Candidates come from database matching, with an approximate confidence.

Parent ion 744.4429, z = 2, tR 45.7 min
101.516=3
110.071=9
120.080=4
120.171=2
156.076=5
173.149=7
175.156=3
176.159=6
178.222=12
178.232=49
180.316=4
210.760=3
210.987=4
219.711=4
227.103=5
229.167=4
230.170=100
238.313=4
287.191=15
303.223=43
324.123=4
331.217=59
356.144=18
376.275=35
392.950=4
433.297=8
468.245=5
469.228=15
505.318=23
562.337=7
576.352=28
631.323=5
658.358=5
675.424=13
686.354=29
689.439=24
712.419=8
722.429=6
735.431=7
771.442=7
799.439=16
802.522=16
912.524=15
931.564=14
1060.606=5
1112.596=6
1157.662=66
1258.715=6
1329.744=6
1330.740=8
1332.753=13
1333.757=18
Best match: (tmt)-TPEEILAEK(tmt)
Probability: 99%
PTMs: a TMT 6/10/11-plex tag on the N-terminus and a TMT 6/10/11-plex tag on K9; Calculated monoisotopic mass: 1486.8649 Da; Share of listed intensity explained: 68%; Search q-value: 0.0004; Measured neutral mass: 1486.871 Da
Identified fragments: 227.103 -> PE internal; 230.170 -> whole tag; 303.223 -> a1; 331.217 -> b1; 356.144 -> PEE internal; 376.275 -> y1; 469.228 -> PEEI internal; 505.318 -> y2; 576.352 -> y3; 658.358 -> a4; 686.354 -> b4; 689.439 -> y4; 735.431 -> prec-H2O²⁺; 771.442 -> a5; 799.439 -> b5; 802.522 -> y5; 912.524 -> b6; 931.564 -> y6; 1060.606 -> y7; 1112.596 -> b8; 1157.662 -> y8

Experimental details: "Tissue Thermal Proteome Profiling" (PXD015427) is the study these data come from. Sampled organism(s): Rattus norvegicus. Cleavage enzyme: trypsin. Peptides were fragmented with HCD and the spectra were recorded on Q Exactive.